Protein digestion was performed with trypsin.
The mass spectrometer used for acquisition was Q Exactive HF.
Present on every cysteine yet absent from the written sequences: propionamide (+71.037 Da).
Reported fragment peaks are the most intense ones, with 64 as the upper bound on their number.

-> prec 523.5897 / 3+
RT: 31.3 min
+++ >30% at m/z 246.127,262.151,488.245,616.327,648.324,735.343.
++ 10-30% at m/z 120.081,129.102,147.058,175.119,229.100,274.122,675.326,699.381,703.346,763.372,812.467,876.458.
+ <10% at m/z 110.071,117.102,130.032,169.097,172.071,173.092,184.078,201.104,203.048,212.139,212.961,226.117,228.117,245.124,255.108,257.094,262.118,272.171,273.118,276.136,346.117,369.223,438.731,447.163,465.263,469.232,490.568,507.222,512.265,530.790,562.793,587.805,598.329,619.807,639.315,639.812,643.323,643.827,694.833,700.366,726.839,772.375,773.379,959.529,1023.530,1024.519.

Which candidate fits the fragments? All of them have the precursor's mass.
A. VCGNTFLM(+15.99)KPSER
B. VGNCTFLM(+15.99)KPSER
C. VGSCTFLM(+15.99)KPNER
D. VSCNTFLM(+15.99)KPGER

Answer: A (VCGNTFLM(+15.99)KPSER). Matching b and y ions: 12 for A, 9 for B, 2 for C and 2 for D.

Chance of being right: 98%
Interpreted peaks: 120.081 [immonium F], 172.071 [internal GN], 175.119 [y1], 246.127 [a2], 255.108 [internal GNT-H2O], 273.118 [internal GNT], 274.122 [b2], 276.136 [internal M(+15.99)K], 346.117 [internal CGN], 438.731 [y7(2+)], 447.163 [internal CGNT], 488.245 [y4], 490.568 [y12(3+)], 512.265 [y8(2+)], 530.790 [y9-CH4SO(2+)], 562.793 [y9(2+)], 598.329 [y5-H2O], 616.327 [y11-CH4SO(2+)], 619.807 [y10(2+)], 639.315 [y11-H2O(2+)], 639.812 [y11-NH3(2+)], 648.324 [y11(2+)], 699.381 [y6-CH4SO], 703.346 [y12-CH4SO(2+)], 726.839 [y12-NH3(2+)], 735.343 [y12(2+)], 763.372 [y6], 876.458 [y7], 959.529 [y8-CH4SO], 1023.530 [y8]